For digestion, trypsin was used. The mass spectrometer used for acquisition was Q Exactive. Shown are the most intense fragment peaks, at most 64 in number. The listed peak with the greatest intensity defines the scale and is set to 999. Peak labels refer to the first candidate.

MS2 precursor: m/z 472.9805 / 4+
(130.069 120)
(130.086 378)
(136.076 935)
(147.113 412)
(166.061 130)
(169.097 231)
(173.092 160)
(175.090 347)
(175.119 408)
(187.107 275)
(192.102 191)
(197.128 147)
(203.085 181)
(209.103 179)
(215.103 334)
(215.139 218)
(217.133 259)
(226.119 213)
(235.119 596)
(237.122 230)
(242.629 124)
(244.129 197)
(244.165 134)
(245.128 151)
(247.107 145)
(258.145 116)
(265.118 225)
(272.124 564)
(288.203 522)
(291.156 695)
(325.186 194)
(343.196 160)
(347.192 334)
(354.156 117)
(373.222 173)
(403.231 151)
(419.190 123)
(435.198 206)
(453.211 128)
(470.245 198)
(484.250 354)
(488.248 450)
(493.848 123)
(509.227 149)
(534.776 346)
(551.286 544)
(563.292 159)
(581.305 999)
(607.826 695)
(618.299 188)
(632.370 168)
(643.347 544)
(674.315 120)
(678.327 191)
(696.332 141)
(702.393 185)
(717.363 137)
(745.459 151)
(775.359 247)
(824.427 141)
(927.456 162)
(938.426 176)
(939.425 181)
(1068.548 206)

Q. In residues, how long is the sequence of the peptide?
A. A total of 17 residues.

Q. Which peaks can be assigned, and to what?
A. 130.07 (y2-NH3++) | 130.09 (y1-NH3) | 136.08 (Imm-Y) | 147.11 (y1) | 173.09 (internal TA) | 187.11 (a2) | 209.10 (internal HA) | 215.10 (b2) | 217.13 (internal PF-CO) | 235.12 (internal PH) | 237.12 (internal YT-CO) | 242.63 (y4++) | 244.13 (a3) | 245.13 (internal PF) | 247.11 (internal YT-H2O) | 258.15 (y2-H2O) | 265.12 (internal YT) | 272.12 (b3) | 291.16 (y5++) | 347.19 (y3) | 373.22 (internal PFK) | 435.20 (internal PHAE) | 484.25 (y4) | 488.25 (internal DPFK) | 534.78 (y9++) | 563.29 (y5-H2O) | 581.31 (y5) | 678.33 (y12++) | 696.33 (y6) | 824.43 (y7) | 1068.55 (y9)

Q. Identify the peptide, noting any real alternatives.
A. VDGVYTADPFKDPHAEK
How sure: near certain, 99%

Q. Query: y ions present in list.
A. y1, y3, y4, y5, y6, y7, y9 and y12.

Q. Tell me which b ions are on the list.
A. b2 and b3.

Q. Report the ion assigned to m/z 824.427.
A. Assignment for m/z 824.427: y7, i.e. the last 7 residues (KDPHAEK), charge 1+.